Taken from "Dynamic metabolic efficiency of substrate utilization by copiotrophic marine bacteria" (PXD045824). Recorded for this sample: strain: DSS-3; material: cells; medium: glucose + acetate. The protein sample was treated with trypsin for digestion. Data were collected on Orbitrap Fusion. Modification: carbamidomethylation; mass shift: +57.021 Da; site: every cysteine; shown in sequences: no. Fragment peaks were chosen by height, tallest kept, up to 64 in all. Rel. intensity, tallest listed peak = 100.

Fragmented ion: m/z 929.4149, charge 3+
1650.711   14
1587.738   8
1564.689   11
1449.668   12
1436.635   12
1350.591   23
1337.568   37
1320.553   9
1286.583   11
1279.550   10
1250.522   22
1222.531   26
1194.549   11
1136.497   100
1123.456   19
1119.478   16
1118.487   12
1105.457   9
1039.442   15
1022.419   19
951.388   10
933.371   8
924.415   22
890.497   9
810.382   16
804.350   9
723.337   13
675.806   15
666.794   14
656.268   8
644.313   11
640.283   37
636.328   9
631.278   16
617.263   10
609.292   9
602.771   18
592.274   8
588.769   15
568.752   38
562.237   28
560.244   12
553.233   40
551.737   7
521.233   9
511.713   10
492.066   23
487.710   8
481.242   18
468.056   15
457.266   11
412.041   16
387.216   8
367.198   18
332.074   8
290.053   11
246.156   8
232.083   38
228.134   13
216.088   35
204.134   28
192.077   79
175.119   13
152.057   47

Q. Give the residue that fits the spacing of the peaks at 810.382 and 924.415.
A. For a gap of 114.033, the match is asparagine (N), with residue mass 114.043.

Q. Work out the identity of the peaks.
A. y10 (1136.50), b9-H2O++ (553.23), y10++ (568.75), y12 (1337.57), b11++ (640.28), b9++ (562.24), y2 (204.13), b10 (1222.53), b12 (1350.59), y8 (924.42), y11 (1250.52), b8 (1022.42), b9 (1123.46), b10-H2O++ (602.77), y4 (481.24), y3 (367.20), y10-NH3 (1119.48), b11-H2O++ (631.28), y7 (810.38), y9 (1039.44), b12++ (675.81), b12-H2O++ (666.79), b15 (1650.71), internal-VGA (228.13), y6 (723.34), y10-NH3++ (560.24), b13 (1449.67), y10-H2O (1118.49), y13 (1436.64), y15 (1564.69), b5 (644.31), b7 (951.39), b8++ (511.71), y11-NH3++ (617.26), b11 (1279.55), y5 (609.29), b9-H2O (1105.46), b24++ (1320.55), b6 (804.35), y5-NH3 (592.27), b7-H2O (933.37), b3 (387.22)

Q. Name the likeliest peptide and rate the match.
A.
1. MVRQECM(+15.99)ATVGAVSNPDNSNQNYGK (prob. 99%)

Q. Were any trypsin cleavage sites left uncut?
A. Missed after R3; count 1.

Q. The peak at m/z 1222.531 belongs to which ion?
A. m/z 1222.531 is b10: the first 10 residues (MVRQECMATV), charge 1+.